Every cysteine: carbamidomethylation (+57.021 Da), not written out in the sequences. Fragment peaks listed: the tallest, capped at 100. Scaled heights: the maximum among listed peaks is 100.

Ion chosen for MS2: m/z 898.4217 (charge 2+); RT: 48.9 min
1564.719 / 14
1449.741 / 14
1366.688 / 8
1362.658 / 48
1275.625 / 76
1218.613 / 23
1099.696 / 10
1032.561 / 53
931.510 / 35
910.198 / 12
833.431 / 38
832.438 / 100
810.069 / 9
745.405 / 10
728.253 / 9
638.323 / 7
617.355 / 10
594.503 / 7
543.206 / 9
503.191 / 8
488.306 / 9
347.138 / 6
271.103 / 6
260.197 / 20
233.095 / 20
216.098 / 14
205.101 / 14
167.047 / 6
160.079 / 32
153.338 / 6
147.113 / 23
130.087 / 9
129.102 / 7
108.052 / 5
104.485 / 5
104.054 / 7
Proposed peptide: MTGGSSGGETVSQEDIIK (0.99)
Molecular formula: C72H122N20O31S
Calculated monoisotopic mass: 1794.8306 Da
Explained intensity: 72%
Cleavages seen: 13 of 17
Protein match: Male fertility factor kl5 (kl-5, Q5LJN5)
Protein positions: 4278-4295
Observed mass: 1794.829 Da
Fragment assignments: 104.054: imm(M), 129.102: y1-H2O, 130.087: y1-NH3, 147.113: y1, 205.101: a2, 216.098: int(SQ), 233.095: b2, 260.197: y2, 347.138: b4, 488.306: y4, 503.191: b6-H2O, 617.355: y5, 638.323: y12 2+, 745.405: y6, 832.438: y7, 931.510: y8, 1032.561: y9, 1218.613: y11, 1275.625: y12, 1362.658: y13

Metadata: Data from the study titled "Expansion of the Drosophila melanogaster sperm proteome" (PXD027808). Taxonomy: Drosophila melanogaster. Proteins were digested with trypsin. The spectra were recorded on Q Exactive.